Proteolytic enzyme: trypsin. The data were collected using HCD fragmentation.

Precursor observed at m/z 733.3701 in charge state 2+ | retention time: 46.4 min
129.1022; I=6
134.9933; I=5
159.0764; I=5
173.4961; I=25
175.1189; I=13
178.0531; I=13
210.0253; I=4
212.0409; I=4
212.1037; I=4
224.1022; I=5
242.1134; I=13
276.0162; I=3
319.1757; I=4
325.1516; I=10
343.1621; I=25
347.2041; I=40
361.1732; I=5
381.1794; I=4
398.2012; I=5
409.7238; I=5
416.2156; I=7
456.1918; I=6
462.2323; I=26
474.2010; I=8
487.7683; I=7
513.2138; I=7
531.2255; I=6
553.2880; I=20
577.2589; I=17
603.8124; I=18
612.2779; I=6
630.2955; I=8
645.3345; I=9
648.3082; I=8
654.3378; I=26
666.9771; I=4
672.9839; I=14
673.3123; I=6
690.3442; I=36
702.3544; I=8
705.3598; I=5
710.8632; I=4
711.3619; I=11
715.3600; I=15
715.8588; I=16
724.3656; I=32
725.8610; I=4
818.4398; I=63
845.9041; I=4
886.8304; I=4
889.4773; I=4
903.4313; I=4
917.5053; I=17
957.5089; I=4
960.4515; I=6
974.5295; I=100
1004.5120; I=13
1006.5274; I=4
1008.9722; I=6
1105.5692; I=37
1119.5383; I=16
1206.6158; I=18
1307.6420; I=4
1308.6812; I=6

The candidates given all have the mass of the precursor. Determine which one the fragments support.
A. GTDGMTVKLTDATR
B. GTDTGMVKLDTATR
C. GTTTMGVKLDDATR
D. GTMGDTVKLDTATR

Option C, GTTTMGVKLDDATR.

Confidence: 99%
Explained peaks: 175.1189 y1; 347.2041 y3; 462.2323 y4; 577.2589 y5; 690.3442 y6; 818.4398 y7; 409.7238 y7++; 917.5053 y8; 974.5295 y9; 487.7683 y9++; 1105.5692 y10; 553.2880 y10++; 1206.6158 y11; 603.8124 y11++; 654.3378 y12++; 159.0764 b2; 361.1732 b4; 648.3082 b7; 889.4773 b9; 1004.5120 b10; 1119.5383 b11; 673.3123 y6-NH3; 957.5089 y9-NH3; 645.3345 y12-H2O++; 242.1134 b3-H2O; 343.1621 b4-H2O; 474.2010 b5-H2O; 531.2255 b6-H2O; 630.2955 b7-H2O; 724.3656 parent-H2O++